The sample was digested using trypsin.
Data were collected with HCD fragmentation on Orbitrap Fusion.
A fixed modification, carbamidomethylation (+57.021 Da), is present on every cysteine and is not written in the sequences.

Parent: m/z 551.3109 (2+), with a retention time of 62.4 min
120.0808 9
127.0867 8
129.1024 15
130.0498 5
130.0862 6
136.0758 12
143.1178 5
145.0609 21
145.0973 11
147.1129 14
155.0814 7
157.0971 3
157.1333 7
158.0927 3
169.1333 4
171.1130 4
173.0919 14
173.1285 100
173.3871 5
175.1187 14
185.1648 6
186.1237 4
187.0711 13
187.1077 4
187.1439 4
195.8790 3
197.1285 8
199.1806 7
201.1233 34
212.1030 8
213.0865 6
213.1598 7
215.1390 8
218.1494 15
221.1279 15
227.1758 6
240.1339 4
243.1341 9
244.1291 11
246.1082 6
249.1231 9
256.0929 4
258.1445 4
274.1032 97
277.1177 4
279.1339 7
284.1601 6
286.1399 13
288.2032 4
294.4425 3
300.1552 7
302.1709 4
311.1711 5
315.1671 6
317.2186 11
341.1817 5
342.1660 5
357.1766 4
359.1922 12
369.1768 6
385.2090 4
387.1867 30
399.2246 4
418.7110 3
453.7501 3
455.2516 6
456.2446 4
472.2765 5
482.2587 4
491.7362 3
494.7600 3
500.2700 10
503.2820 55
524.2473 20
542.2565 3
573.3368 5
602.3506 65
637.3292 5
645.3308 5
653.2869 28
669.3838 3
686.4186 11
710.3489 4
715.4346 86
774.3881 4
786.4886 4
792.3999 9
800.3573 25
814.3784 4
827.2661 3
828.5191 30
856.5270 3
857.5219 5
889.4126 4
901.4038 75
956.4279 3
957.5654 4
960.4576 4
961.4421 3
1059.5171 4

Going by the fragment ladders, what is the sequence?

The neutral mass is 1100.607 Da for the 2+ precursor at m/z 551.3109.

y series | from C-terminus | start H2O + H+ (19.018):
y1 147.1129: +128.0951 = K
y2 218.1494: +71.0365 = A
y3 317.2186: +99.0692 = V
y ion 503.2820: +186.0634 = a gap consistent with W, or A + D, or E + G
y ion 602.3506: +99.0686 = V
y ion 715.4346: +113.0840 = L/I
y ion 828.5191: +113.0845 = L/I
y ion 957.5654: +129.0463 = E
From the end of the y ladder to the whole peptide (MH+): 144.05 = a gap consistent with G + S

b series, reading in from the N-terminus, initial value a proton (1.007):
b2 145.0609: +144.0536 = a gap consistent with G + S
b3 274.1032: +129.0423 = E
b4 387.1867: +113.0835 = L/I
b5 500.2700: +113.0833 = L/I

Combined: [gap 144.0536]ELLV[gap 186.0634]VAK. These steps give only the mass of each gap. L stands for leucine or isoleucine, which have the same mass.

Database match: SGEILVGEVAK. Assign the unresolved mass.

144.0536 = SG (calculated 144.053)
186.0634 = GE (calculated 186.064)
Whole peptide: calculated 1100.608 Da, measured 1100.607.

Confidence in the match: 99%
Peak labels:
* 274.1032 = b3
* 715.4346 = y7
* 602.3506 = y6
* 503.2820 = y5
* 201.1233 = y2-NH3
* 387.1867 = b4
* 828.5191 = y8
* 145.0609 = b2
* 129.1024 = y1-H2O
* 218.1494 = y2
* 147.1129 = y1
* 187.0711 = internal-GE
* 286.1399 = internal-VGE
* 359.1922 = a4
* 317.2186 = y3
* 500.2700 = b5
* 243.1341 = internal-EI
* 215.1390 = internal-EI-CO
* 300.1552 = internal-GEI
* 199.1806 = internal-IL-CO
* 213.1598 = internal-LV
* 185.1648 = internal-LV-CO
* 130.0862 = y1-NH3
* 227.1758 = internal-IL
* 369.1768 = b4-H2O
* 246.1082 = a3
* 143.1178 = internal-VA-CO
* 472.2765 = a5
* 957.5654 = y9
* 385.2090 = internal-VGEV
* 482.2587 = b5-H2O
* 357.1766 = internal-GEVA
* 399.2246 = internal-LVGE
* 171.1130 = internal-VA
* 256.0929 = b3-H2O
* 157.0971 = internal-VG